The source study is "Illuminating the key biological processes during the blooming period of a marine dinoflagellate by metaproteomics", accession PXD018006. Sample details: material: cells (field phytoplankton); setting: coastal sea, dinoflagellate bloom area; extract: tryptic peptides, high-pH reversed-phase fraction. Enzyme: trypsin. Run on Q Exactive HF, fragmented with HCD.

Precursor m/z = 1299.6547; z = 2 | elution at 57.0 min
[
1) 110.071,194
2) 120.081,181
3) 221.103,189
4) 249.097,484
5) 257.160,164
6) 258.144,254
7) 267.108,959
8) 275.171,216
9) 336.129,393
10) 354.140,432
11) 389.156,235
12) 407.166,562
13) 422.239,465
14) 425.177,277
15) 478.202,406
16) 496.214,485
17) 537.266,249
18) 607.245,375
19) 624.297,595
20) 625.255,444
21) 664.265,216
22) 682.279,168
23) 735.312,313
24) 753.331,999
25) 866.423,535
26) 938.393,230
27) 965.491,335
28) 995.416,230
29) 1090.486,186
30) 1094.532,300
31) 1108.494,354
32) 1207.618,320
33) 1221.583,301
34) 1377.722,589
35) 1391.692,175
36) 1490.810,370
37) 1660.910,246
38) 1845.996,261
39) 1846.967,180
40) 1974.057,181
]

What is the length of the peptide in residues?
Residues: 25.

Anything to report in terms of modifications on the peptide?
No reportable modification.

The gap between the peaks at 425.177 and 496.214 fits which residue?
The gap comes to 71.037. The residue that fits is alanine (A), residue mass 71.037.

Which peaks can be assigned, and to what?
275.171: y2 +QK
422.239: y3 +F
537.266: y4 +D
624.297: y5 +S
866.423: y7 +IE
965.491: y8 +V
1094.532: y9 +E
1207.618: y10 +L
1377.722: y12 +GL
1490.810: y13 +I
1660.910: y15 +GI
1974.057: y19
267.108: b2 +EH
354.140: b3 +S
425.177: b4 +A
496.214: b5 +A
625.255: b6 +E
682.279: b7 +G
938.393: b10 +AGQ
995.416: b11 +G
1108.494: b12 +I
1221.583: b13 +I
1391.692: b15 +GL
257.160: y2-18
258.144: y2-17
249.097: b2-18
336.129: b3-18
407.166: b4-18
478.202: b5-18
607.245: b6-18
664.265: b7-18
1090.486: b12-18
110.071: imm H
120.081: imm F

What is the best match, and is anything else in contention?
EHSAAEGAGQGIIGLLEVIESDFQK (confident, 99%)

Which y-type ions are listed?
y2, y3, y4, y5, y7, y8, y9, y10, y12, y13, y15 and y19.

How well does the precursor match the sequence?
Theoretical m/z = 1299.6559, thus error = -0.9 ppm.